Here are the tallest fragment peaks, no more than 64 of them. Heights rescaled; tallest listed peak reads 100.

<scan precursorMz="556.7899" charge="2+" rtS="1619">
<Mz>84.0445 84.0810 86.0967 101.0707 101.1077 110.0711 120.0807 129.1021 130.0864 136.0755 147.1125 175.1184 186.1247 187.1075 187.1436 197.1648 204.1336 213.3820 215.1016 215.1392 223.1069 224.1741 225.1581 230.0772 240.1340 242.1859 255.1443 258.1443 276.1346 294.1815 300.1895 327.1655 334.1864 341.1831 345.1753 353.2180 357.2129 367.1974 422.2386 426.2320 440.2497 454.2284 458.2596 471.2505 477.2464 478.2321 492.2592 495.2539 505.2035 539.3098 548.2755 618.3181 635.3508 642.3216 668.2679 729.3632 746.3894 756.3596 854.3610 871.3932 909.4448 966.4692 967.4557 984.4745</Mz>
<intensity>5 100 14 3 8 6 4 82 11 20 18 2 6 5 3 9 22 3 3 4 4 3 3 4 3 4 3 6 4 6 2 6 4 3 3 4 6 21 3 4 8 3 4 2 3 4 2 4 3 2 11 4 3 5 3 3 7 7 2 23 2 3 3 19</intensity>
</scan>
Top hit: KLDNFQYGK (secure, 99%)
Mods: none; Calculated monoisotopic mass: 1111.5662 Da; Explained intensity: 82%; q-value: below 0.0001; Stretches of unproven order: none
Assigned peaks: 147.1125 y1, 204.1336 y2, 367.1974 y3, 495.2539 y4, 642.3216 y5, 756.3596 y6, 871.3932 y7, 984.4745 y8, 242.1859 b2, 357.2129 b3, 471.2505 b4, 618.3181 b5, 746.3894 b6, 909.4448 b7, 966.4692 b8, 129.1021 y1-H2O, 130.0864 y1-NH3, 186.1247 y2-H2O, 187.1075 y2-NH3, 477.2464 y4-H2O, 478.2321 y4-NH3, 854.3610 y7-NH3, 967.4557 y8-NH3, 224.1741 b2-H2O, 225.1581 b2-NH3, 454.2284 b4-NH3, 729.3632 b6-NH3, 101.1077 a1, 548.2755 prec-NH3^2, 230.0772 internal-DN, 276.1346 internal-FQ, 505.2035 internal-DNFQ, 84.0445 Imm-Q-NH3, 84.0810 Imm-K-NH3, 86.0967 Imm-L/I, 101.0707 Imm-Q, 120.0807 Imm-F, 136.0755 Imm-Y

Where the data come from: Sample from Maribacter sp. MAR_2009_72. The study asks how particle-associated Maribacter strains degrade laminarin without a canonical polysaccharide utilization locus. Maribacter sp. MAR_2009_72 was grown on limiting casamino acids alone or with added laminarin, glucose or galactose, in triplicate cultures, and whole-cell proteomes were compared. The sample: strain: MAR_2009_72 (DSM 29384); material: cells; medium: HaHa_100V with 0.3 g/L casamino acids; treatment: galactose; dose: 2 g/L; time: harvest at OD600 0.25. The proteins had been digested by trypsin. Instrument: Q Exactive HF; fragmentation: HCD.